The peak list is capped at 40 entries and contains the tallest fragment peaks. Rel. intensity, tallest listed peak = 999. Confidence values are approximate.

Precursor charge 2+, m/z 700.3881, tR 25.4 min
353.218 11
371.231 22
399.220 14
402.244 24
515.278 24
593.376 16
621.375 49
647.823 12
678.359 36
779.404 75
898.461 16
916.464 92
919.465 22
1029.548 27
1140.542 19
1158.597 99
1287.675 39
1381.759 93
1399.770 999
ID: IKEIHTFEGLGR
Confidence in the match: 50%
Could also be: IKELHTFEGLGR - 50%
The I/L forms fit the peaks equally well.
Interpreted peaks for the first candidate: y(4) at 402.244 | y(6) at 678.359 | y(7) at 779.404 | y(8) at 916.464 | y(9) at 1029.548 | y(9) 2+ at 515.278 | y(10) at 1158.597 | b(3) at 371.231 | b(5) at 621.375 | y(8)-H2O at 898.461 | b(3)-H2O at 353.218 | a(5) at 593.376 | precursor at 1399.770

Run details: Material from Flavobacterium johnsoniae was analysed. Membranes pelleted by ultracentrifugation, inner membrane solubilized with N-lauroylsarcosine; FASP trypsin digestion; nanoElute2 60 min gradient, C18 25 cm column; timsTOF Pro PASEF; PEAKS label-free quantification. Proteolytic enzyme: trypsin. The peptides were measured on timsTOF Pro.